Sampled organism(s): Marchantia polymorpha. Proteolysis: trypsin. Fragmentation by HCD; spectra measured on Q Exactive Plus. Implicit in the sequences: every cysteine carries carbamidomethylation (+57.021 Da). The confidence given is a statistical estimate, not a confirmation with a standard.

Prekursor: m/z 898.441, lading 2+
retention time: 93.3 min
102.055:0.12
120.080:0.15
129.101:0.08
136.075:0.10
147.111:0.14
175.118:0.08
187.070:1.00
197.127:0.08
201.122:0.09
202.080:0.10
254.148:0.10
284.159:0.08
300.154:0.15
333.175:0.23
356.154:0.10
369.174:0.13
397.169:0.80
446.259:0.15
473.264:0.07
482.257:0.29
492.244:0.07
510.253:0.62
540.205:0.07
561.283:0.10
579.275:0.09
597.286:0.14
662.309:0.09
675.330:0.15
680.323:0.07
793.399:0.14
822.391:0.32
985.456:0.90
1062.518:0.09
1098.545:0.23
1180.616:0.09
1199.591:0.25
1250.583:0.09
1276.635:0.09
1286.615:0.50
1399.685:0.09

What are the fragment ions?
mz,ion
147.11,y1 +K
333.18,y3 +GE
446.26,y4 +I
561.28,y5 +D
675.33,y6 +N
822.39,y7 +F
985.46,y8 +Y
1098.55,y9 +I
1199.59,y10 +T
1286.62,y11 +S
1399.69,y12 +I
793.40,y14++ +GE
397.17,b4
510.25,b5 +I
597.29,b6 +S
129.10,y1-H2O
492.24,b5-H2O
579.28,b6-H2O
680.32,b7-H2O
369.17,a4
482.26,a5
187.07,GE internal
201.12,IS internal
300.15,GEI internal
540.21,YFND internal
102.06,Imm-E
120.08,Imm-F
136.08,Imm-Y

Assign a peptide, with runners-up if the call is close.
[-17.0265]-QVGEISTIYFNDIGEK 0.99

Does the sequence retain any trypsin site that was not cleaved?
No.

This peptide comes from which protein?
Dirigent protein (AXG93_4831s1480, A0A176WBA8), residues 91 to 106; number of other genes with the same peptide: 1.